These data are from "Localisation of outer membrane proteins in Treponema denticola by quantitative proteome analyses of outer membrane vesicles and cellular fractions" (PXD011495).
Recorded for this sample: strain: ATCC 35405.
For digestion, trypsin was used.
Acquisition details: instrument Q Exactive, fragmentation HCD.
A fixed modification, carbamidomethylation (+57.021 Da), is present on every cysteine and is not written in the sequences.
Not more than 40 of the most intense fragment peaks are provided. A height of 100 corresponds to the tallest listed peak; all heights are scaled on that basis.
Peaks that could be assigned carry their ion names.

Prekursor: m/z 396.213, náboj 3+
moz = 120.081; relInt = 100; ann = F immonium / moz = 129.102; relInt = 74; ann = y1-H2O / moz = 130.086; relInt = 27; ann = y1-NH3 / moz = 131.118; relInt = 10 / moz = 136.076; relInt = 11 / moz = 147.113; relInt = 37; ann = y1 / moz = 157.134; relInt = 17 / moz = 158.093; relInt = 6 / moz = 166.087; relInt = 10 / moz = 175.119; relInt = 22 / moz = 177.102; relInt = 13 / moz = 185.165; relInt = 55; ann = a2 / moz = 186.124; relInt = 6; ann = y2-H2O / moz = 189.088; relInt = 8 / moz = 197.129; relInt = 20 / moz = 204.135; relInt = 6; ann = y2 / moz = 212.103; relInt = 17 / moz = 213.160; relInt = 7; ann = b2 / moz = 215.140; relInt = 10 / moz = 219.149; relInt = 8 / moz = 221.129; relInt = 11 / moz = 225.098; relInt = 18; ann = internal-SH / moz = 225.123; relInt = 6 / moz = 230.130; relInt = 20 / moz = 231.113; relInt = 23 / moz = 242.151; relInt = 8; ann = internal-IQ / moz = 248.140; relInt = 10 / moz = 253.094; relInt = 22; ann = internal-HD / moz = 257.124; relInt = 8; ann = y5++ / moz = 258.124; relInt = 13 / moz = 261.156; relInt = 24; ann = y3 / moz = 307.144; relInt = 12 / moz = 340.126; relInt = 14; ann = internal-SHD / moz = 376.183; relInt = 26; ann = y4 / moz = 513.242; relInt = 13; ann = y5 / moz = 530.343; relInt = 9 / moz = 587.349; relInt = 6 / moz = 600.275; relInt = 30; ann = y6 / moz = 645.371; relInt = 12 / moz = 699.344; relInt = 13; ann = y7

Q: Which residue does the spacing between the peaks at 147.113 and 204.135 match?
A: Observed difference: 57.022. Matching residue: glycine (G). Residue mass: 57.021.

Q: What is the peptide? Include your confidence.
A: VIQFVSHDGGK [99%]

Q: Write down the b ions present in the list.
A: b2.

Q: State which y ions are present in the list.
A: y1, y2, y3, y4, y5, y6 and y7.

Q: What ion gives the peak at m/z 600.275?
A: m/z 600.275 is due to y6, that is, the last 6 residues (SHDGGK), charge 1+.